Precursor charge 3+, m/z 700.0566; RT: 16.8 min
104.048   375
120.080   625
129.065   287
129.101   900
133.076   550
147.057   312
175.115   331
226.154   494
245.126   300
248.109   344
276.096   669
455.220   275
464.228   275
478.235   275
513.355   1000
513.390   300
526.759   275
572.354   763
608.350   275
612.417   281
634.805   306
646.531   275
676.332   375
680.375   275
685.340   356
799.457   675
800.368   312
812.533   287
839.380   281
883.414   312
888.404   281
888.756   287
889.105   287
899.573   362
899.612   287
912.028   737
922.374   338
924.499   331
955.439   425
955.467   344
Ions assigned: 513.36 y4 | 612.42 y5 | 812.53 y7 | 899.57 y8 | 572.35 y10++ | 799.46 y14++ | 912.03 y16++ | 955.47 b8 | 478.24 b8++ | 526.76 b9++ | 634.81 b11-H2O++ | 685.34 b12-H2O++ | 248.11 a2 | 226.15 PK internal | 455.22 PDEL internal | 120.08 immonium F
What it could be:
#1 TC[Propionamide]PKPDELPFSTVVPLKR - 40%
Measured neutral mass: 2097.148 Da

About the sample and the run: Peptides were produced with trypsin as the protease. Fragmentation was carried out by HCD.